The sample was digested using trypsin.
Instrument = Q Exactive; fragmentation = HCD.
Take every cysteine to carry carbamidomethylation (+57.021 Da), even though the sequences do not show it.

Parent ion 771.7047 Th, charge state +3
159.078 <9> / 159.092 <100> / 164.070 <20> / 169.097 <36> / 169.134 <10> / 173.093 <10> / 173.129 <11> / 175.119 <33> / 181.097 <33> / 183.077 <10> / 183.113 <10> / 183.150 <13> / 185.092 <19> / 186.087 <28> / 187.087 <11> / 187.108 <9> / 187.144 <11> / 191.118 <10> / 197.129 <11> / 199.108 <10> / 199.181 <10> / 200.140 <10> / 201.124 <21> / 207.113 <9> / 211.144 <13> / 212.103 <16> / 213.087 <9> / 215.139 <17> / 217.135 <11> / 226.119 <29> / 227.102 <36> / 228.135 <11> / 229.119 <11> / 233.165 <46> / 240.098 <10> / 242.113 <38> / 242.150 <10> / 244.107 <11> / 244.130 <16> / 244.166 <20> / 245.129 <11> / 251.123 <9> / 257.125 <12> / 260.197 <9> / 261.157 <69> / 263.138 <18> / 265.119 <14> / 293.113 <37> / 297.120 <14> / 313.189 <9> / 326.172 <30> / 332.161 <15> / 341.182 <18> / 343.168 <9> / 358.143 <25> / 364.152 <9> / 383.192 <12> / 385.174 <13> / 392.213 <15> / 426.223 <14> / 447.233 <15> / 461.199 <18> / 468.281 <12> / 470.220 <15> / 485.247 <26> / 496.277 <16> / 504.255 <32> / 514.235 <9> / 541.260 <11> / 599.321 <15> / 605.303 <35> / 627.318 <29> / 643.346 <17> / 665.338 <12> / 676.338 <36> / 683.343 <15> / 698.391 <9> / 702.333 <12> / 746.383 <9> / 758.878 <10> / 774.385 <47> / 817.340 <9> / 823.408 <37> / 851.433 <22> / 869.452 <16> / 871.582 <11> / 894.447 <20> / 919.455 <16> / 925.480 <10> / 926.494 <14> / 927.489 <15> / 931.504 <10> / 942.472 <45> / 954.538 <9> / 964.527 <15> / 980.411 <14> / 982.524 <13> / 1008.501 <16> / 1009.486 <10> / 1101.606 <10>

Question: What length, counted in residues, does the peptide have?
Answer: Number of residues: 21.

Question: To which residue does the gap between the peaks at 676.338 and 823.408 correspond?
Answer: A residue mass of 147.068, that of phenylalanine (F), matches the observed gap of 147.070.

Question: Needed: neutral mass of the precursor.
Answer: The neutral mass is 2312.092 Da, from (m/z − 1.00728) × 3.

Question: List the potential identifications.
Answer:
#1 MPEVGIFPAYEANAFATGWNK - almost certain, 99%

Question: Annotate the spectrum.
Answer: 159.092 (immonium W), 261.157 (y2), 774.385 (b7), 942.472 (b9), 823.408 (y7), 676.338 (y6), 605.303 (y5), 504.255 (y4), 326.172 (int(PEV)), 627.318 (b6), 358.143 (b3), 894.447 (y8), 461.199 (int(PAYE)), 643.346 (int(PEVGIF)), 244.130 (y2-NH3), 1008.501 (y9), 496.277 (int(PEVGI)), 447.233 (y3), 599.321 (a6), 332.161 (int(PAY)), 383.192 (int(PEVG)), 257.125 (int(ANA)), 364.152 (int(AYE)), 514.235 (b5)

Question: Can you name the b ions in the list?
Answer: b3, b5, b6, b7 and b9.